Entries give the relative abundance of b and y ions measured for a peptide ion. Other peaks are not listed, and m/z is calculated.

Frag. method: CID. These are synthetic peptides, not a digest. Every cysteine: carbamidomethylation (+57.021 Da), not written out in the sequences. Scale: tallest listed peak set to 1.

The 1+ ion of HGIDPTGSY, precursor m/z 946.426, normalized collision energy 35
308.172 [0.08] (b3)
423.199 [0.98] (b4)
427.182 [0.05] (y4)
524.235 [0.55] (y5)
621.299 [0.14] (b6)
639.262 [0.26] (y6)
678.321 [0.15] (b7)
752.346 [0.04] (y7)
765.353 [1.00] (b8)
809.368 [0.23] (y8)

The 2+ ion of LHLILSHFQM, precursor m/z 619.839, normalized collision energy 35
251.150 [0.22] (b2)
278.117 [0.03] (y2)
364.234 [0.20] (b3)
407.750 [0.02] (b7^2)
425.185 [0.04] (y3)
438.226 [0.03] (y7^2)
477.318 [0.07] (b4)
481.285 [0.04] (b8^2)
494.768 [0.02] (y8^2)
545.314 [1.00] (b9^2)
562.244 [0.08] (y4)
563.297 [0.23] (y9^2)
590.402 [0.14] (b5)
649.276 [0.10] (y5)
677.434 [0.04] (b6)
762.360 [0.14] (y6)
814.493 [0.06] (b7)
875.444 [0.22] (y7)
961.562 [0.11] (b8)
988.528 [0.39] (y8)
1089.620 [0.06] (b9)

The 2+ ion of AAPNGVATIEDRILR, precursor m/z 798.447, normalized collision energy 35
288.203 [0.04] (y2)
401.287 [0.26] (y3)
411.199 [0.03] (b5)
457.775 [0.01] (y7^2)
508.298 [0.02] (y8^2)
510.267 [0.08] (b6)
543.817 [0.04] (y9^2)
557.388 [0.72] (y4)
581.304 [0.04] (b7)
593.351 [0.04] (y10^2)
598.307 [0.01] (b12^2)
621.862 [0.11] (y11^2)
654.849 [0.14] (b13^2)
672.415 [0.15] (y5)
678.883 [0.02] (y12^2)
682.352 [0.04] (b8)
711.391 [0.05] (b14^2)
727.410 [1.00] (y13^2)
762.928 [0.07] (y14^2)
914.542 [0.04] (y7)
924.479 [0.04] (b10)
1015.589 [0.04] (y8)
1039.505 [0.18] (b11)
1086.627 [0.08] (y9)
1195.607 [0.05] (b12)
1308.691 [0.03] (b13)
1421.775 [0.27] (b14)

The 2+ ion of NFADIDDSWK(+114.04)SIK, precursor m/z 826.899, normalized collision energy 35
260.197 [0.02] (y2)
262.119 [0.15] (b2)
333.156 [0.16] (b3)
347.229 [0.22] (y3)
448.183 [0.31] (b4)
546.770 [0.02] (y8^2)
561.267 [0.16] (b5)
589.367 [0.24] (y4)
603.312 [0.08] (y9^2)
653.789 [0.02] (b10^2)
660.825 [0.07] (y10^2)
676.294 [0.11] (b6)
696.344 [0.61] (y11^2)
753.847 [0.03] (b12^2)
769.878 [0.50] (y12^2)
775.446 [0.20] (y5)
791.321 [0.15] (b7)
862.478 [0.32] (y6)
878.353 [0.04] (b8)
977.505 [0.35] (y7)
1064.432 [0.07] (b9)
1092.532 [1.00] (y8)
1205.616 [0.38] (y9)
1306.570 [0.18] (b10)
1320.643 [0.50] (y10)
1391.680 [0.36] (y11)
1393.602 [0.05] (b11)
1506.686 [0.10] (b12)

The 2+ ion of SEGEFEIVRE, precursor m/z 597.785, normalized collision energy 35
217.082 [0.22] (b2)
274.103 [0.07] (b3)
304.162 [0.48] (y2)
396.716 [0.02] (y6^2)
403.230 [0.69] (y3)
489.748 [0.05] (y8^2)
516.314 [0.41] (y4)
524.259 [0.53] (b9^2)
550.214 [0.12] (b5)
554.269 [0.08] (y9^2)
645.357 [0.45] (y5)
679.257 [0.16] (b6)
792.425 [1.00] (y6)
891.409 [0.31] (b8)
921.468 [0.07] (y7)
978.489 [0.73] (y8)
1047.510 [0.14] (b9)

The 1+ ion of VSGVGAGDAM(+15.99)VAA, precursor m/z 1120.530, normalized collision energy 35
471.256 [0.04] (b6)
528.278 [0.02] (b7)
643.305 [0.10] (b8)
650.281 [0.06] (y7)
714.342 [0.10] (b9)
721.319 [0.04] (y8)
778.340 [0.40] (y9)
861.377 [0.31] (b10)
877.408 [0.09] (y10)
934.430 [0.38] (y11)
960.445 [1.00] (b11)
1021.462 [0.04] (y12)
1031.483 [0.93] (b12)

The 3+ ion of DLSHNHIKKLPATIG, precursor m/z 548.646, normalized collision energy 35
189.123 [0.06] (y2)
229.118 [0.08] (b2)
284.130 [0.02] (b5^2)
316.150 [0.02] (b3)
352.659 [0.05] (b6^2)
409.201 [0.11] (b7^2)
414.271 [0.06] (y8^2)
453.209 [0.05] (b4)
458.261 [0.05] (y5)
470.813 [0.13] (y9^2)
473.249 [0.32] (b8^2)
537.296 [0.18] (b9^2)
539.343 [0.08] (y10^2)
567.252 [0.03] (b5)
571.345 [0.03] (y6)
593.838 [0.10] (b10^2)
596.364 [0.11] (y11^2)
642.365 [0.05] (b11^2)
664.893 [0.18] (y12^2)
677.883 [0.35] (b12^2)
699.440 [0.15] (y7)
704.311 [0.13] (b6)
708.410 [0.94] (y13^2)
728.407 [1.00] (b13^2)
784.949 [0.03] (b14^2)
817.395 [0.03] (b7)
827.535 [0.10] (y8)

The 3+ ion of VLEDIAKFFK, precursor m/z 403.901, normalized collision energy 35
213.160 [0.13] (b2)
342.202 [0.01] (b3)
377.237 [0.10] (y6^2)
385.226 [0.02] (b7^2)
434.750 [0.05] (y7^2)
441.250 [0.03] (y3)
457.229 [0.03] (b4)
499.271 [1.00] (y8^2)
555.813 [0.65] (y9^2)
569.345 [0.01] (y4)
640.382 [0.01] (y5)

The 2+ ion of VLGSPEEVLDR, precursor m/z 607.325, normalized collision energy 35
213.160 [0.17] (b2)
270.181 [0.03] (b3)
290.146 [0.03] (y2)
357.213 [0.19] (b4)
403.230 [0.07] (y3)
429.222 [0.14] (y7^2)
472.738 [0.04] (y8^2)
501.249 [0.05] (y9^2)
502.298 [0.04] (y4)
557.791 [0.16] (y10^2)
583.309 [0.01] (b6)
631.341 [0.03] (y5)
712.351 [0.02] (b7)
760.384 [0.02] (y6)
811.420 [0.05] (b8)
857.436 [0.98] (y7)
924.504 [0.02] (b9)
944.468 [0.08] (y8)
1001.490 [1.00] (y9)
1039.531 [0.02] (b10)
1114.574 [0.02] (y10)